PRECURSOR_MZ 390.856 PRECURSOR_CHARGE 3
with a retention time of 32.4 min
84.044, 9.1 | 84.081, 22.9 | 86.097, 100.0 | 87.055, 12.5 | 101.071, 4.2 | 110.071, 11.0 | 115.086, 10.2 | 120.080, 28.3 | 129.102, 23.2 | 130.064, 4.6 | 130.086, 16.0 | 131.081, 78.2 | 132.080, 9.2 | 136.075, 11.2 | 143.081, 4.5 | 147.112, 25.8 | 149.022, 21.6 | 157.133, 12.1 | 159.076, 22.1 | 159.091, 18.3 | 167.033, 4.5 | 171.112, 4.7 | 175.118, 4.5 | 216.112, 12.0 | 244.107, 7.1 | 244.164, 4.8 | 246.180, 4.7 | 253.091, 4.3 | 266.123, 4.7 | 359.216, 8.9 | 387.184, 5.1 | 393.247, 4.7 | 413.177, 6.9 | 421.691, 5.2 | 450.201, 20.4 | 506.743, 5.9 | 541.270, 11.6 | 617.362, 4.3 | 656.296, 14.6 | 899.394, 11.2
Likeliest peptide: SALGWDHQEK [99%]
Backbone bonds with an ion: 6 of 9 | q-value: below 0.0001 | Residues whose order the peaks leave open: S1-A2, H7-E9
Ion assignments:
84.04 → E-H2O immonium
84.08 → K-NH3 immonium
86.10 → L/I immonium
101.07 → Q immonium
110.07 → H immonium
129.10 → y1-H2O
130.09 → y1-NH3
131.08 → a2
147.11 → y1
159.08 → b2
159.09 → W immonium
171.11 → internal-LG
216.11 → internal-GW-CO
244.11 → internal-GW
244.16 → a3
253.09 → internal-DH
266.12 → internal-HQ
387.18 → y3-NH3
413.18 → y6-NH3 2+
421.69 → y6 2+
450.20 → y7 2+
506.74 → y8 2+
541.27 → y4
656.30 → y5
899.39 → y7

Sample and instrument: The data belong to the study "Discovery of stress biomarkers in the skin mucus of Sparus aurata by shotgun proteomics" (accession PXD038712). The biological source of the sample is Sparus aurata. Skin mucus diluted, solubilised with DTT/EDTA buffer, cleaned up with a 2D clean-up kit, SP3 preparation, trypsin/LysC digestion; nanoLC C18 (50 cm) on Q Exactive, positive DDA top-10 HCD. Conditions of this sample: material: skin mucus; treatment: hypoxia. Protein digestion was performed with trypsin. These spectra were measured on Q Exactive.